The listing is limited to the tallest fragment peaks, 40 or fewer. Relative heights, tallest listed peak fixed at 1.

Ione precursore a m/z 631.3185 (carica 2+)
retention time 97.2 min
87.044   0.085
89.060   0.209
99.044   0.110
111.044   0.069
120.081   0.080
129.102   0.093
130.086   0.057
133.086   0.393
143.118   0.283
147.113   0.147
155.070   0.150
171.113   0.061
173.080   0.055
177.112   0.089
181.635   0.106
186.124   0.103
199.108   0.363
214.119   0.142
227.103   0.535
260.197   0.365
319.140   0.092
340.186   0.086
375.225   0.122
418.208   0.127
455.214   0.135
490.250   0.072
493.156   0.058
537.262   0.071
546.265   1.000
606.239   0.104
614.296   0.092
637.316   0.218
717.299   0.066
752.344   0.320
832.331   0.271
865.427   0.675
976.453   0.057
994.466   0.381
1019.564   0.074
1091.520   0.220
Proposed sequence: GLPEIDFDDLK (0.99)
Modifications: none
Elemental formula: C57H88N12O20
Error: -1.1 ppm
Cleavages seen: 9 of 10
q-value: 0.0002
Measured neutral mass: 1260.622 Da
Cleavage: one end was not made by the enzyme
Order not fixed by the main ion series: G1-L2
Ion assignments: 120.08 immonium F | 129.10 y1-H2O | 130.09 y1-NH3 | 143.12 a2 | 147.11 y1 | 171.11 b2 | 199.11 int. PE-CO | 227.10 int. PE | 260.20 y2 | 340.19 int. LPE | 375.23 y3 | 455.21 int. PEID | 490.25 y4 | 493.16 int. DFDD | 537.26 y9-H2O(2+) | 546.27 y9(2+) | 637.32 y5 | 752.34 y6 | 865.43 y7 | 976.45 y8-H2O | 994.47 y8 | 1091.52 y9

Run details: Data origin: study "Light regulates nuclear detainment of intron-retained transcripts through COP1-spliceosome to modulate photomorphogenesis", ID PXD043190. Sample organism: Arabidopsis thaliana. Experimental condition: genotype: DCS2 overexpression (YFP tag); treatment: immunoprecipitation bait DCS2 (YFP tag). The peptides come from proteins digested with trypsin. Recorded with HCD fragmentation (instrument: Orbitrap Fusion).